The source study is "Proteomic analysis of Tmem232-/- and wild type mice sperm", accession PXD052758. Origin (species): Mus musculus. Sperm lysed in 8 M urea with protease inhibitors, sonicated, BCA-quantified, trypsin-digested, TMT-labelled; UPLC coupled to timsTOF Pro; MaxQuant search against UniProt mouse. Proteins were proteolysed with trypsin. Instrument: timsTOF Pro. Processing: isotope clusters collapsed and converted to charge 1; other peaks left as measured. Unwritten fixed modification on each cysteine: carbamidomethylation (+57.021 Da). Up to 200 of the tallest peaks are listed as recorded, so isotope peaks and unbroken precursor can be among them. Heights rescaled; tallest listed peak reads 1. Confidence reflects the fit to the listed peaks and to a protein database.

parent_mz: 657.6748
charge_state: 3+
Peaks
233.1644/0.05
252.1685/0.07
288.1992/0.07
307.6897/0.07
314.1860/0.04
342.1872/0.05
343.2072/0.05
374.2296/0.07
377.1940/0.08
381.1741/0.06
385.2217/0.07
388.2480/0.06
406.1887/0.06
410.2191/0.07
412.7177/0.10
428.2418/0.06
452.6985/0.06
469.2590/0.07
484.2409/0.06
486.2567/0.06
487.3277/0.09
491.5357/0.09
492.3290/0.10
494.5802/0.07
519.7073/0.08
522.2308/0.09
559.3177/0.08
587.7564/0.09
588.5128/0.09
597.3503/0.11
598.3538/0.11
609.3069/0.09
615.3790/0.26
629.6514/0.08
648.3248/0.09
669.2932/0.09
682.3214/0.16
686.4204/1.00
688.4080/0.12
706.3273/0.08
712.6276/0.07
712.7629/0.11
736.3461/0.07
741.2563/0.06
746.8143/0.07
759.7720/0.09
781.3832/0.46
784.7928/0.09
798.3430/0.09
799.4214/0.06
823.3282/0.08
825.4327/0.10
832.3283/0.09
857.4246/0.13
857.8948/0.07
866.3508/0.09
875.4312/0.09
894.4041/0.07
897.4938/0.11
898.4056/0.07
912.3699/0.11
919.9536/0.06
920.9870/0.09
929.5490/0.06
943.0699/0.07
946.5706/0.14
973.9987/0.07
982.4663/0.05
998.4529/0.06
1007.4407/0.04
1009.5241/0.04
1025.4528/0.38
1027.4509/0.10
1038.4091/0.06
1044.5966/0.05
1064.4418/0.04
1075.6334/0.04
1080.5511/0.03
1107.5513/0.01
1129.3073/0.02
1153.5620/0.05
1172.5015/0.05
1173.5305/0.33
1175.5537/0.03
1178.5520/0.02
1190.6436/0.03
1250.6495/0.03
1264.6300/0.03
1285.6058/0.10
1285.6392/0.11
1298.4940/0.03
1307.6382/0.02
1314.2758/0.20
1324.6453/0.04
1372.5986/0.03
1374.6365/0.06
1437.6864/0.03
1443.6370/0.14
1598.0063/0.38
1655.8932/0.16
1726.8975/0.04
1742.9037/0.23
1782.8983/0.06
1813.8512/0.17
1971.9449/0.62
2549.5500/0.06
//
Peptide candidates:
1. DLSSHQLN[Deamidated]EFLAQVLQK	probable
Mods: deamidation on N8
Bonds covered: 7 of 16
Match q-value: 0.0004
Protein's organism: Mus musculus
Measured neutral mass: 1970.003 Da
Interpreted peaks: 487.3277 = y4; 522.2308 = b5-18; 598.3538 = y5-17; 615.3790 = y5; 686.4204 = y6; 781.3832 = b7; 929.5490 = y8-17; 946.5706 = y8; 1007.4407 = b9-18; 1025.4528 = b9; 1190.6436 = y10; 1285.6058 = b11; 1655.8932 = y14; 1742.9037 = y15